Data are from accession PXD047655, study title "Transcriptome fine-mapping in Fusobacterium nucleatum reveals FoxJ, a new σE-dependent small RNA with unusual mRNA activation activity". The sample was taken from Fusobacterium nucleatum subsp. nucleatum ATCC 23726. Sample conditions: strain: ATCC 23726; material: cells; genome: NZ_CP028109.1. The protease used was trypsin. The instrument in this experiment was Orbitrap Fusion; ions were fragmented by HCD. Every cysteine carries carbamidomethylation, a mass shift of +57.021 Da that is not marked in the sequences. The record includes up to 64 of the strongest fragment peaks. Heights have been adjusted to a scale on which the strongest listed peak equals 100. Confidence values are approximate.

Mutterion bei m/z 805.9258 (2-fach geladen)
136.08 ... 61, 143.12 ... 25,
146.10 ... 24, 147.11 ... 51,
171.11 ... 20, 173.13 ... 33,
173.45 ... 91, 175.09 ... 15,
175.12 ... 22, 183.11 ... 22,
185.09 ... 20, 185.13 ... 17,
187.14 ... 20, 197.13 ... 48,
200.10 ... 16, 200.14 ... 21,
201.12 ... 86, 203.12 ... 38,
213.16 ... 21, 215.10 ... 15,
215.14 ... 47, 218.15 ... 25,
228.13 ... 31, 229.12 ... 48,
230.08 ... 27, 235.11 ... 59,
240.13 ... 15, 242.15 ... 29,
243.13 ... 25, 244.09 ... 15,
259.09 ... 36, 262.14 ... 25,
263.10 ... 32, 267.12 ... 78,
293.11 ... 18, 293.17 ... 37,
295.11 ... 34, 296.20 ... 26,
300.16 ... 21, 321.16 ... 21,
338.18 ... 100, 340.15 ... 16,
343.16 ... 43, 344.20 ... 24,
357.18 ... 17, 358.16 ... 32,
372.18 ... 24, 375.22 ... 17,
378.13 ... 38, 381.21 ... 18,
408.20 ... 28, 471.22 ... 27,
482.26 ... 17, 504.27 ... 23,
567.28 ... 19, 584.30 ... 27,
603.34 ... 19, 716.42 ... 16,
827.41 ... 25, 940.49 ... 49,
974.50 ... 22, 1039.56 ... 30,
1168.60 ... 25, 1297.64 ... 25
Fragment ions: 136.08 imm(Y), 175.12 y(1), 187.14 a(2), 197.13 b(2)-18, 215.14 b(2), 296.20 b(3)-18, 321.16 y(2)-17, 338.18 y(2), 340.15 internal-VEE-18, 358.16 internal-VEE, 827.41 y(6), 940.49 y(7), 1039.56 y(8), 1168.60 y(9), 1297.64 y(10)
Candidate: LTVEEVLNFLDYR
Est. probability: 99%
Other candidates: none in contention
Elemental formula: C74H115N17O23 | Cleavages seen: 8 of 12 | Organism: Fusobacterium nucleatum | Precursor neutral mass: 1609.837 Da